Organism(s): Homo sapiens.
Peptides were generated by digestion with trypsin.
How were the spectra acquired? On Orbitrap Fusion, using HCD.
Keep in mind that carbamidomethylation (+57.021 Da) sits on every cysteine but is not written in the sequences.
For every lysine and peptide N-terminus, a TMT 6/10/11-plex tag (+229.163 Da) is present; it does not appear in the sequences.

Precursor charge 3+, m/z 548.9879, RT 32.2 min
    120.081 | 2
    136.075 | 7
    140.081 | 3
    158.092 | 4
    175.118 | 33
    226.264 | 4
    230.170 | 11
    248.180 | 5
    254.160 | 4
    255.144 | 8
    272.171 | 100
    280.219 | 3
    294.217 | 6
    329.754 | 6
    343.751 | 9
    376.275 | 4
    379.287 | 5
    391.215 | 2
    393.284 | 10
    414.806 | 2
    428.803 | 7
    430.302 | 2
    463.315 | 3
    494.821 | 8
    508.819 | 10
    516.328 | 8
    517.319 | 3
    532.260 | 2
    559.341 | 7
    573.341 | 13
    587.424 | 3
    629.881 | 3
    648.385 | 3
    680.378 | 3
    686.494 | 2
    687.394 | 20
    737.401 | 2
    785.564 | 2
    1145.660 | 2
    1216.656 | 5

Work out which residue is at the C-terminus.
It is arginine (R).

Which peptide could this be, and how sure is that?
* KVVACELDPR: almost certain

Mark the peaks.
175.118 [y1 +R]; 272.171 [y2 +P]; 587.424 [b1 +K]; 294.217 [b1++]; 686.494 [b2 +V]; 343.751 [b2++]; 785.564 [b3 +V]; 393.284 [b3++]; 428.803 [b4++ +A]; 508.819 [b5++ +C]; 573.341 [b6++ +E]; 629.881 [b7++ +L]; 687.394 [b8++ +D]; 158.092 [y1-NH3]; 254.160 [y2-H2O]; 255.144 [y2-NH3]; 230.170 [whole tag]

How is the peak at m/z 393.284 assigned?
m/z 393.284 = b3++; the first 3 residues (KVV), charge 2+.

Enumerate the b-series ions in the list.
b1, b2, b3, b4, b5, b6, b7 and b8.

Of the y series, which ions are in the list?
y1 and y2.